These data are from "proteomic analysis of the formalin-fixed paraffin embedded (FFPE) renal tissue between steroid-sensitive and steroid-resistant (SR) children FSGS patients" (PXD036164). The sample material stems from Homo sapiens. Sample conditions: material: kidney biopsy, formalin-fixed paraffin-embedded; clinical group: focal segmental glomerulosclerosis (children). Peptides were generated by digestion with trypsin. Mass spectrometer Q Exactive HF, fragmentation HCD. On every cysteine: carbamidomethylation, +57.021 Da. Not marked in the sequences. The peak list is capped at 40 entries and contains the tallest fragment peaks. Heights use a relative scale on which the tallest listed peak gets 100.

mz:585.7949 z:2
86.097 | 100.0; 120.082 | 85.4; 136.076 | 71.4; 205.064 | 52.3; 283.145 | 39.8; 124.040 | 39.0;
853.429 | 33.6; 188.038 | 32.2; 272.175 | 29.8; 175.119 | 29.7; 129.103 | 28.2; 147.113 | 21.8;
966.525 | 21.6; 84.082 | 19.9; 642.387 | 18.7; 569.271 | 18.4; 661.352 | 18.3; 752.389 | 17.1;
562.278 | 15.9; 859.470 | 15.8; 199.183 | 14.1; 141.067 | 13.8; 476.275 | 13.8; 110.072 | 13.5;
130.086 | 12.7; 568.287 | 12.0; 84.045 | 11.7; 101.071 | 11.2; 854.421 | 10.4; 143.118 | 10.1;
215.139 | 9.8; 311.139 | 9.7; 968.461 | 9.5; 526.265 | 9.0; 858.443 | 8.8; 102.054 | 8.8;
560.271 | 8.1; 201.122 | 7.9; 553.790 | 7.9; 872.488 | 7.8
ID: GM(ox)ITFESIEK
ID confidence: 99%
PTMs: oxidation on M2; Theoretical neutral mass: 1169.5638 Da; Precursor mass error: +9.7 ppm; Matched intensity: 49%; Bond coverage: 5 of 9; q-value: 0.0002; Residues whose order the peaks leave open: G1-M2, F5-E6, S7-E9
Annotated peaks: 84.045 immonium E-H2O | 84.082 immonium K-NH3 | 86.097 immonium L/I | 102.054 immonium E | 120.082 immonium F | 129.103 y(1)-H2O | 130.086 y(1)-NH3 | 141.067 b(2)-CH4SO | 147.113 y(1) | 205.064 b(2) | 476.275 y(4) | 553.790 p-CH4SO²⁺ | 752.389 y(6) | 853.429 y(7) | 966.525 y(8)